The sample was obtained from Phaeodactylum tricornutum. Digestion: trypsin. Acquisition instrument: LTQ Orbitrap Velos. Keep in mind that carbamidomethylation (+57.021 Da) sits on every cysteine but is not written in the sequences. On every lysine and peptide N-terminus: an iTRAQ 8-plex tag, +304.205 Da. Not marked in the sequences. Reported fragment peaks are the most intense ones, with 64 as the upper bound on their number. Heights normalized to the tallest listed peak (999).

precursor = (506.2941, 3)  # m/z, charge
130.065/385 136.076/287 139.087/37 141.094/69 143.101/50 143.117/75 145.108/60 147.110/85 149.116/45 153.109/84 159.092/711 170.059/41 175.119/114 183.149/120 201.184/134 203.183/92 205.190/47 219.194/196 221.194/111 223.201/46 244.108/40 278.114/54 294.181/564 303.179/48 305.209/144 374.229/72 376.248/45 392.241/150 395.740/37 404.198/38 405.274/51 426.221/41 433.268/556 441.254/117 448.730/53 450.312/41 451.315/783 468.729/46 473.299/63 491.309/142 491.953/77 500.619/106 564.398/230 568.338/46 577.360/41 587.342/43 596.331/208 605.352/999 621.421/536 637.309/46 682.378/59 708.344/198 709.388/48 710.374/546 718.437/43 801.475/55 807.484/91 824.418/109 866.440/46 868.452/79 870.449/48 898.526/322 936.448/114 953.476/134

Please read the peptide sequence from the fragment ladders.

In neutral form, the 3+ precursor at m/z 506.2941 has a mass of 1515.860 Da.

Start at 19.018 (water plus a proton) and follow the y series from the C-terminus:
y1 451.315: +432.297 = K(+304.21)
y2 564.398: +113.083 = L/I
y3 621.421: +57.023 = G
Step from the final y ion to the whole peptide (MH+): 895.45 = an open gap

b fragments, read from the N-terminus, starting with one proton (1.007):
b1 433.268: +432.261 = Q with the terminal +304.21
b2 596.331: +163.063 = Y
b3 710.374: +114.043 = N
b5 953.476: +243.102 = a gap that could be D + Q, or E + N, or G + W
Subtracting water and the last b ion from MH+: 545.38 = a gap that could be K(+304.21) + L/I

b 710.374 plus y 621.421 differs from the neutral mass plus two protons by 186.08 = W

This spectrum was matched to QYNWGLK, which has a computed mass of 1515.866 Da. The masses do not tell L from I, so that choice is not read from the ladders.

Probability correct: 0.99
Interpreted peaks:
* 136.076 = imm. Y
* 159.092 = imm. W
* 244.108 = internal WG
* 278.114 = internal YN
* 305.209 = cleaved tag
* 395.740 = y4-NH3++
* 405.274 = a1
* 433.268 = b1
* 451.315 = y1
* 500.619 = p-NH3+++
* 564.398 = y2
* 568.338 = a2
* 596.331 = b2
* 621.421 = y3
* 682.378 = a3
* 710.374 = b3
* 936.448 = b5-NH3
* 953.476 = b5